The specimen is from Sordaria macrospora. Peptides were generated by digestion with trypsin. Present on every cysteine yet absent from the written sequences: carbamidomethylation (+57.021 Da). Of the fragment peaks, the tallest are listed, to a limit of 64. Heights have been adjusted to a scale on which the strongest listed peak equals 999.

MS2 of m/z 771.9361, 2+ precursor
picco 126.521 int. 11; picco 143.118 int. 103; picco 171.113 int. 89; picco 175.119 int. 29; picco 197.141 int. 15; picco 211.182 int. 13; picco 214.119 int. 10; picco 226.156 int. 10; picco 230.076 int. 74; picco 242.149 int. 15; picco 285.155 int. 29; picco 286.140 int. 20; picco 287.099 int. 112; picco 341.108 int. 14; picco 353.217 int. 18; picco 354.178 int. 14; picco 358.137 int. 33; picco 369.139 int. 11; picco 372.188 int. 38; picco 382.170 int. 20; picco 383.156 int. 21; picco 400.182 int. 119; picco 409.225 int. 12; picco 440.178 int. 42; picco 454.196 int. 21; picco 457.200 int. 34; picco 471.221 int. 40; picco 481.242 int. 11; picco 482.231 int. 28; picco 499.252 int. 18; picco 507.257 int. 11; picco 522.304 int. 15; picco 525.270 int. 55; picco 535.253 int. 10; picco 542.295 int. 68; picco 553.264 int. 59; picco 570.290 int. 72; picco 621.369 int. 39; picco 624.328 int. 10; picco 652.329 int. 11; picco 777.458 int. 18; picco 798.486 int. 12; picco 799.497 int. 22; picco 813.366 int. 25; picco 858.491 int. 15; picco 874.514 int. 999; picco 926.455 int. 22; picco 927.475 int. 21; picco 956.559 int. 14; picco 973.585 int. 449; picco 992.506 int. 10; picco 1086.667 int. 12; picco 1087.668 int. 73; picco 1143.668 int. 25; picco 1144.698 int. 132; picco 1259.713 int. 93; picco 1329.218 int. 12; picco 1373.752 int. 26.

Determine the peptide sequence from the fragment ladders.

The precursor at m/z 771.9361, charge 2+, has a neutral mass of 1541.858 Da.

y series, C-terminal residue first, counted from water plus a proton (19.018):
y1 175.119: +156.101 = R
y3 409.225: +234.106 = possibly A + Y, or F + S, or H + P
y4 522.304: +113.079 = L/I
y5 621.369: +99.065 = V
y(n) 777.458: +156.089 = possibly R, or G + V
y(n) 874.514: +97.056 = P
y(n) 973.585: +99.071 = V
y(n) 1086.667: +113.082 = L/I
MH+ minus the last y ion: 456.20 = a gap, left open

Take a proton (1.007) as the start and read the b series from the N-terminus:
b2 171.113: +170.106 = possibly A + V, or G + L/I
b3 285.155: +114.042 = N
b4 400.182: +115.027 = D
b5 457.200: +57.018 = G
b6 570.290: +113.090 = L/I

Sequence with mass gaps: <170.106>NDGLVP<156.089>VL<234.106>R. Mass does not tell L from I, so L stands for either.

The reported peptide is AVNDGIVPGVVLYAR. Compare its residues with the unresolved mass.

170.106: AV, 170.106 by calculation
156.089: GV, 156.090 by calculation
234.106: YA, 234.100 by calculation
Its calculated mass is 1541.857 Da, and the precursor gives 1541.858.

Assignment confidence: high
Interpreted peaks: y8+ = 874.51 | y9+ = 973.59 | b4+ = 400.18 | int(NDG) = 287.10 | a2+ = 143.12 | b2+ = 171.11 | int(ND) = 230.08 | b6+ = 570.29 | a6+ = 542.30 | b6-NH3+ = 553.26 | b5-NH3+ = 440.18 | y5+ = 621.37 | a4+ = 372.19 | b5+ = 457.20 | y1+ = 175.12 | b3+ = 285.16 | b4-NH3+ = 383.16 | b4-H2O+ = 382.17 | int(DGI) = 286.14 | y7+ = 777.46 | int(VPGV) = 353.22 | y4+ = 522.30 | y9-NH3+ = 956.56 | y3+ = 409.23 | y10+ = 1086.67 | b7-NH3+ = 652.33 | int(VN) = 214.12